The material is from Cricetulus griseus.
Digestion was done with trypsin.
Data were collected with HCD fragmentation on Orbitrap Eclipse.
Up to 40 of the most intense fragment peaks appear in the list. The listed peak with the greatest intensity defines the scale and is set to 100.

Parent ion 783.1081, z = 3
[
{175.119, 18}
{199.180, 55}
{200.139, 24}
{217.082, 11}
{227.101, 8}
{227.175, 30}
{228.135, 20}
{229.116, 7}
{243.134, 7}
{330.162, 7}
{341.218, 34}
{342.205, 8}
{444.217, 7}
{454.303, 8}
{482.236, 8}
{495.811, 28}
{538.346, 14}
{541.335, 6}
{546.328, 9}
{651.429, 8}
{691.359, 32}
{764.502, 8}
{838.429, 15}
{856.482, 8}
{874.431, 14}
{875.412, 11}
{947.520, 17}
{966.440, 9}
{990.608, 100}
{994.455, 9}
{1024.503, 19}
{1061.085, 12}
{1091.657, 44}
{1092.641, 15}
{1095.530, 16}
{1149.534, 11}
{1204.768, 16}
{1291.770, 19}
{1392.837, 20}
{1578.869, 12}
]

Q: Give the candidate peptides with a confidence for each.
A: LINLSEVDATSLTPELLLHIR
Conf.: 0.99

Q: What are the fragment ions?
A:
- y1+, 175.119
- a2+, 199.180
- internal IN-CO, 200.139
- internal SE, 217.082
- internal PE, 227.101
- b2+, 227.175
- internal IN, 228.135
- internal EV, 229.116
- internal EL, 243.134
- b3+, 341.218
- b4+, 454.303
- y8++, 495.811
- y4+, 538.346
- b5+, 541.335
- y9++, 546.328
- y5+, 651.429
- y6+, 764.502
- y17++, 947.520
- y8+, 990.608
- y19++, 1061.085
- y9+, 1091.657
- y11+, 1291.770
- y12+, 1392.837
- y14+, 1578.869

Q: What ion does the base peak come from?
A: m/z: 990.608 | Ion: y8+ | Description: the last 8 residues (PELLLHIR), charge 1+

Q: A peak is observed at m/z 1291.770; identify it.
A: Identity of m/z 1291.770: y11+ - the last 11 residues (SLTPELLLHIR), charge 1+.